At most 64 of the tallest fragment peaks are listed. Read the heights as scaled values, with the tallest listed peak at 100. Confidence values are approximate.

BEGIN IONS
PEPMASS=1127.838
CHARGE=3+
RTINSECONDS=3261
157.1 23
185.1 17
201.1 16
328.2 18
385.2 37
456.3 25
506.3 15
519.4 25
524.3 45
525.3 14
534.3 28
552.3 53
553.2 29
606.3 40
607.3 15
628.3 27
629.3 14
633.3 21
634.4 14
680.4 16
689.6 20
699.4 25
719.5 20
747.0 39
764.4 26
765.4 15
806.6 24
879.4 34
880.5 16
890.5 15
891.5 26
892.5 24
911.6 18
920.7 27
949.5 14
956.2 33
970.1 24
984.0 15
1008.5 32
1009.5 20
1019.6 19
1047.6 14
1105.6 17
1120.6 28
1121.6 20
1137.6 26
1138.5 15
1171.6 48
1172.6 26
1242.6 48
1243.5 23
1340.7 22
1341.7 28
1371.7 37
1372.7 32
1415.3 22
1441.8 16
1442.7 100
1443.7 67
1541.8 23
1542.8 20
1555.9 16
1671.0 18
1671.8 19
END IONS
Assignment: ALETHPDQGGNKEDFAEVAEAYEC(cam)LSNEEK picked at isotope +1 - 85% / anything else - 15%
Mods: carbamidomethylation on C24; Formula: C142H214N38O56S; Calculated monoisotopic mass: 3379.4787 Da; Bond coverage: 17 of 29; Source protein: Chaperone protein DNAJ, putative (Tb09.211.3680, Q38DE1); Protein positions: 63-92; Residues the ladder does not order: A1-L2, E3-H5, P6-D7, Q8-G9, G10-N11, K12-E13, F15-E17, N27-K30
Assignments: 185.1 -> b2, 519.4 -> y4, 524.3 -> a5, 534.3 -> b5-18, 552.3 -> b5, 606.3 -> y5, 607.3 -> y5+i, 689.6 -> b13(2+), 719.5 -> y6, 747.0 -> b14(2+), 764.4 -> b7, 765.4 -> b7+i, 879.4 -> y7, 880.5 -> y7+i, 911.6 -> b17-18(2+) or y24(3+), 920.7 -> b17(2+), 949.5 -> b9, 970.1 -> b18(2+), 1008.5 -> y8, 1009.5 -> y8+i, 1105.6 -> b21(2+), 1120.6 -> b11, 1121.6 -> b11+i, 1171.6 -> y9, 1172.6 -> y9+i, 1242.6 -> y10, 1243.5 -> y10+i, 1371.7 -> y11, 1372.7 -> y11+i, 1415.3 -> y25(2+), 1442.7 -> y12, 1443.7 -> y12+i, 1541.8 -> y13, 1542.8 -> y13+i

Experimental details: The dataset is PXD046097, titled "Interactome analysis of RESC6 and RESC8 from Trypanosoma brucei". The biological material was derived from Trypanosoma brucei. The study asks how the organizer protein RESC14 shapes protein interactions within the RNA editing substrate binding complex in Trypanosoma brucei mitochondria. RESC6 and RESC8 were TurboID-tagged in a RESC14 RNAi background, biotinylated mitochondrial proteins were pulled down with streptavidin, and the parental 29-13 cells served as the negative control. Conditions of this sample: strain: procyclic form 29-13; material: mitochondrial extract; extract: streptavidin pulldown of biotinylated proteins; genotype: RESC8-TurboID, RESC14 RNAi. Cleavage enzyme: trypsin. The spectra come from Orbitrap Fusion Lumos, and fragmentation was by HCD. Low-resolution MS/MS; allow 0.5 m/z on fragment masses.